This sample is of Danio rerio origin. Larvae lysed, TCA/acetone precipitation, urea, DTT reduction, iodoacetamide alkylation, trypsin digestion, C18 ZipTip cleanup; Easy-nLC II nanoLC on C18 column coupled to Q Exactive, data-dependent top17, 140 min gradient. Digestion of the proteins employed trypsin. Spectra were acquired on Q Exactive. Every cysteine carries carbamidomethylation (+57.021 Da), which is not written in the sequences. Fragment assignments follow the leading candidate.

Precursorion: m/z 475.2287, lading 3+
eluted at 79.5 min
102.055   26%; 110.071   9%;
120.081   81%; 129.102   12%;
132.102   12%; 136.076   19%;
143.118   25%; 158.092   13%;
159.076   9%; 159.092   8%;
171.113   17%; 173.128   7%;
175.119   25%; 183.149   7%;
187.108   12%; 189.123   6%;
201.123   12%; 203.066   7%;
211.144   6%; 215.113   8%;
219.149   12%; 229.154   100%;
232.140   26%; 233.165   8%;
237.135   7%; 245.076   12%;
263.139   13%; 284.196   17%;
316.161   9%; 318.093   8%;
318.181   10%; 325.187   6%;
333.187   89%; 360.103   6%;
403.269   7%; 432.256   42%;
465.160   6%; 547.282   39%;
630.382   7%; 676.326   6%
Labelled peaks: 175.12 is y_1 +R, 232.14 is y_2 +G, 333.19 is y_3 +T, 432.26 is y_4 +V, 547.28 is y_5 +D, 676.33 is y_6 +E, 171.11 is b_2 +IG, 284.20 is b_3 +I, 158.09 is y_1-17, 215.11 is y_2-17, 316.16 is y_3-17, 143.12 is a_2, 159.08 is int(TG), 173.13 is int(VT-28), 201.12 is int(VT), 203.07 is int(SD), 245.08 is int(DE), 318.09 is int(SDD), 318.18 is int(GIF), 360.10 is int(DDE), 465.16 is int(FSDD), 102.06 is immonium E, 120.08 is immonium F
Peptide: IGIFSDDEDVTGR (high, 99%)
PTMs: none
Formula: C60H94N16O24
Calculated monoisotopic mass: 1422.6627 Da
Share of listed intensity explained: 67%
Backbone bonds with an ion: 8 of 12
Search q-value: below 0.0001
Neutral mass: 1422.664 Da
Order not shown by the fragments: I1-G2, F4-D7